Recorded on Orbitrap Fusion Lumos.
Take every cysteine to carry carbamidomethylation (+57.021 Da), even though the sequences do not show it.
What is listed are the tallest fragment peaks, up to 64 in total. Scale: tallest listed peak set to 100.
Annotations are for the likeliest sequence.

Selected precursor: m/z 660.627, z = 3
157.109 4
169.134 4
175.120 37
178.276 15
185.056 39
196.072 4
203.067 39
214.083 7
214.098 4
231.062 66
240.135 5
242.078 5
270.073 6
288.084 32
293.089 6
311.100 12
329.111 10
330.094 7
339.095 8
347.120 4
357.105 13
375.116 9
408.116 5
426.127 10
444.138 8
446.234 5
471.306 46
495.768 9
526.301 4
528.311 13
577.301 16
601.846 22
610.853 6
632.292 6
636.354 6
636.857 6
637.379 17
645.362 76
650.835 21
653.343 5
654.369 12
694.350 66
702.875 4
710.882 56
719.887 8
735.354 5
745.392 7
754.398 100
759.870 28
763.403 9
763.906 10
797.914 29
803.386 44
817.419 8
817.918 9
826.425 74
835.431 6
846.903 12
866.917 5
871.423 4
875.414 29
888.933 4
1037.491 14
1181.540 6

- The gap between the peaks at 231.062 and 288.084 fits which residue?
  Taking the difference yields 57.022, in agreement with glycine (G), residue mass 57.021.

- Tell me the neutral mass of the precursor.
  Mass (neutral) 1978.859 Da, computed as (m/z − 1.00728) × 3.

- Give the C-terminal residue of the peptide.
  Arginine, written R.

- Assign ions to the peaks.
  175.120 y1
471.306 y4
735.354 y6
446.234 y7²⁺
495.768 y8²⁺
577.301 y9²⁺
650.835 y10²⁺
694.350 y11²⁺
759.870 y12²⁺
803.386 y13²⁺
846.903 y14²⁺
875.414 y15²⁺
231.062 b2
288.084 b3
375.116 b4
157.109 y1-H2O
637.379 y6-H3PO4
528.311 y9-H3PO4²⁺
601.846 y10-H3PO4²⁺
645.362 y11-H3PO4²⁺
710.882 y12-H3PO4²⁺
754.398 y13-H3PO4²⁺
797.914 y14-H3PO4²⁺
826.425 y15-H3PO4²⁺
270.073 b3-H2O
357.105 b4-H2O
444.138 b5-H2O
203.067 a2
347.120 a4

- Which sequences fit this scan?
  DDGSSMSFYVRPS(+79.97)PAKR
Match probability: 99%

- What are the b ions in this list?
  b2, b3 and b4.

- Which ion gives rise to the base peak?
  The ion y13-H3PO4²⁺ gives the peak at m/z 754.398; it corresponds to the last 13 residues (SMSFYVRPSPAKR), charge 2+ after loss of phosphoric acid.

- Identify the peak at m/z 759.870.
  Assignment for m/z 759.870: y12²⁺, i.e. the last 12 residues (MSFYVRPSPAKR), charge 2+.